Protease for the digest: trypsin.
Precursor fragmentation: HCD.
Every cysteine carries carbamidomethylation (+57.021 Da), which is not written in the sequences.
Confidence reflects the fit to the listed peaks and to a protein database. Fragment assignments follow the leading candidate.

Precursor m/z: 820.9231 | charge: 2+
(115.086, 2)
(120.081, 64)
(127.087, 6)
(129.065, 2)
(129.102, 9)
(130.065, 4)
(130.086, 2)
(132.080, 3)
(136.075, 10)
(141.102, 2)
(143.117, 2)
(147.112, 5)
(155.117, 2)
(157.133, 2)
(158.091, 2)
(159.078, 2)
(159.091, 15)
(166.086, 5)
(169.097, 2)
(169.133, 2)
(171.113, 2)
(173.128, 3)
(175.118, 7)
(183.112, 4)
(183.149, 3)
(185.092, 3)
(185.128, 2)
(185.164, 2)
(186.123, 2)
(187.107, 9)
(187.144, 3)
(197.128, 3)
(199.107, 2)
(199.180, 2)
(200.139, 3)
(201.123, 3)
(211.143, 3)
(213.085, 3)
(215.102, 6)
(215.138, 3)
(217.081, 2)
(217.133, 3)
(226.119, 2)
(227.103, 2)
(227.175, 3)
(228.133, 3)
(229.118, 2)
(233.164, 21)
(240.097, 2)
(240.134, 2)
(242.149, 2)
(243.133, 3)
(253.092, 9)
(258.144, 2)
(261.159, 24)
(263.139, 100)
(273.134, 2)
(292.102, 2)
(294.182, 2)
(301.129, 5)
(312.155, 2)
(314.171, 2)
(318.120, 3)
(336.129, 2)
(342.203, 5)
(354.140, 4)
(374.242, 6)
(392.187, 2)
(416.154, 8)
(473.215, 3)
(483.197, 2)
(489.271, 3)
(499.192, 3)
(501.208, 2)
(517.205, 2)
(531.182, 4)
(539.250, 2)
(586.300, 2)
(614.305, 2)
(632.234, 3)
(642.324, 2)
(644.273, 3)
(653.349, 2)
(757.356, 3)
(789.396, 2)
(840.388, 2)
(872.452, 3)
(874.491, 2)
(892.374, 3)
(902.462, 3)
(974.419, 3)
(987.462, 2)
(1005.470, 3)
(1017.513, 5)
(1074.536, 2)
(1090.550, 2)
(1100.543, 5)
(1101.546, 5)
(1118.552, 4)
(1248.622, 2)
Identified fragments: 166.086 is y1 | 263.139 is y2 | 261.159 is b2 | 374.242 is b3 | 1017.513 is b8 | 1118.552 is b9 | 1100.543 is b9-H2O | 233.164 is a2 | 1090.550 is a9 | 183.149 is internal-IP-CO | 199.180 is internal-IL-CO | 201.123 is internal-LD-CO | 211.143 is internal-IP | 217.081 is internal-DT | 227.175 is internal-IL | 229.118 is internal-LD | 253.092 is internal-HD | 273.134 is internal-YH-CO | 301.129 is internal-YH | 336.129 is internal-HDT-H2O | 342.203 is internal-ILD | 354.140 is internal-HDT | 416.154 is internal-DYH | 489.271 is internal-FILD | 501.208 is internal-HDTF | 517.205 is internal-YHDT | 531.182 is internal-DYHD | 120.081 is imm F | 136.075 is imm Y | 1101.546 is b9-H2O iso1
Matches: {"LFILDYHDTFIPF": "99%"}
Mods: none | Formula: C83H113N15O20 | Calculated monoisotopic mass: 1639.8286 Da | Precursor mass error: +1.8 ppm | Intensity explained: 60% | Precursor neutral mass: 1639.832 Da | Specificity: one end was not made by the enzyme | Order not shown by the fragments: L1-F2, L4-D8, F10-I11